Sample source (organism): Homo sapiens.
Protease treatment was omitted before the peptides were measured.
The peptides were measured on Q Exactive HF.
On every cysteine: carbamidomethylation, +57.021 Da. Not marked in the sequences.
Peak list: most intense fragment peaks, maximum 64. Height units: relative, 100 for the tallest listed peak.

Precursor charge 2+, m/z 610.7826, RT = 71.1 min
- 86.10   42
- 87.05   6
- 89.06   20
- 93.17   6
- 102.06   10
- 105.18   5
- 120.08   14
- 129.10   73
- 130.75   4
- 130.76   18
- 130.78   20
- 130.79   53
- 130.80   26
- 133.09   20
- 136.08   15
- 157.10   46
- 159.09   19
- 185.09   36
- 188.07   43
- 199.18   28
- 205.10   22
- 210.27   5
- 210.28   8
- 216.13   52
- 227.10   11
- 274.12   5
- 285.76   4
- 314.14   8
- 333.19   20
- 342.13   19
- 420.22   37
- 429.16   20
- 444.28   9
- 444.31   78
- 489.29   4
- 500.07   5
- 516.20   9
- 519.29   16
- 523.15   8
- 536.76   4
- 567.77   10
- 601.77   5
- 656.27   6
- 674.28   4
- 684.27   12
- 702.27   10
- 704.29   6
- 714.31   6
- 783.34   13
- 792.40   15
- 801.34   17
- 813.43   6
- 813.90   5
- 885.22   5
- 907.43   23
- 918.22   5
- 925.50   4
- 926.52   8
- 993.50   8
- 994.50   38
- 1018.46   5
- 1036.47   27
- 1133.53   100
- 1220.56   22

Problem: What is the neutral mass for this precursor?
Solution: 1219.551 Da, i.e. (m/z − 1.00728) × 2.

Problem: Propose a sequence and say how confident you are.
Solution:
1. SPEDSWVSKW | 99%

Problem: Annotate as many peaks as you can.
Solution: 102.06 (imm. E), 157.10 (a2), 159.09 (imm. W), 185.09 (b2), 205.10 (y1), 314.14 (b3), 333.19 (y2), 342.13 (internal PED), 420.22 (y3), 429.16 (b4), 516.20 (b5), 519.29 (y4), 601.77 (parent-H2O 2+), 674.28 (a6), 684.27 (b6-H2O), 702.27 (b6), 714.31 (internal PEDSWV), 783.34 (b7-H2O), 792.40 (y6), 801.34 (b7), 907.43 (y7), 1018.46 (y8-H2O), 1036.47 (y8), 1133.53 (y9), 1220.56 (parent)

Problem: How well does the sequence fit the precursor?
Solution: Theoretical m/z 610.7828; mass error -0.3 ppm.